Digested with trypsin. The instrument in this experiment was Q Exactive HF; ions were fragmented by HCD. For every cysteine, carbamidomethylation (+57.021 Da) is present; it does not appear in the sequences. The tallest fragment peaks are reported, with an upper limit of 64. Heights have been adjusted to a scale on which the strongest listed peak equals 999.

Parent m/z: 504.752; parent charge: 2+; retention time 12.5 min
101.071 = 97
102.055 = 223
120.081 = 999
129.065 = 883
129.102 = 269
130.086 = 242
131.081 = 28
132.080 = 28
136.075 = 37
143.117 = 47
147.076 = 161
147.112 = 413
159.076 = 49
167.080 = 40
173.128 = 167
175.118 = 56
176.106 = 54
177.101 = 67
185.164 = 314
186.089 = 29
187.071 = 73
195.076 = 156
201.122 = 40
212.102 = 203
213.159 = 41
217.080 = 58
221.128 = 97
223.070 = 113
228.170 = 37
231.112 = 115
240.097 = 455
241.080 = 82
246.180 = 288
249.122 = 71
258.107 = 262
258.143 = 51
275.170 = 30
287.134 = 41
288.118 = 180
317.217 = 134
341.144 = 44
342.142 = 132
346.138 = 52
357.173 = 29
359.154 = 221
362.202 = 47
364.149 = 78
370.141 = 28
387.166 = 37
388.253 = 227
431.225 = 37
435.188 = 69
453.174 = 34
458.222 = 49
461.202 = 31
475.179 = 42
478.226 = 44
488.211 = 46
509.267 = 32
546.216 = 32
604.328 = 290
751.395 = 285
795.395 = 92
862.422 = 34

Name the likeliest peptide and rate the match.
EQFTDAAVK
Posterior probability: 99%

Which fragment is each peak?
101.071 (Imm-Q) | 102.055 (a1) | 120.081 (Imm-F) | 129.102 (y1-18) | 130.086 (y1-17) | 147.112 (y1) | 159.076 (int. DA-28) | 187.071 (int. DA) | 217.080 (int. TD) | 221.128 (int. FT-28) | 228.170 (y2-18) | 231.112 (int. FT-18) | 240.097 (b2-18) | 241.080 (b2-17) | 246.180 (y2) | 249.122 (int. FT) | 258.107 (b2) | 288.118 (int. TDA) | 317.217 (y3) | 346.138 (int. FTD-18) | 357.173 (int. DAAV) | 359.154 (int. TDAA) | 364.149 (int. FTD) | 387.166 (b3-18) | 388.253 (y4) | 431.225 (y8-18(2+)) | 435.188 (int. FTDA) | 488.211 (b4-18) | 604.328 (y6) | 751.395 (y7) | 862.422 (y8-17)

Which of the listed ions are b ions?
b2.

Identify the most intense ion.
The peak at m/z 120.081 comes from Imm-F, that is, the immonium ion of phenylalanine.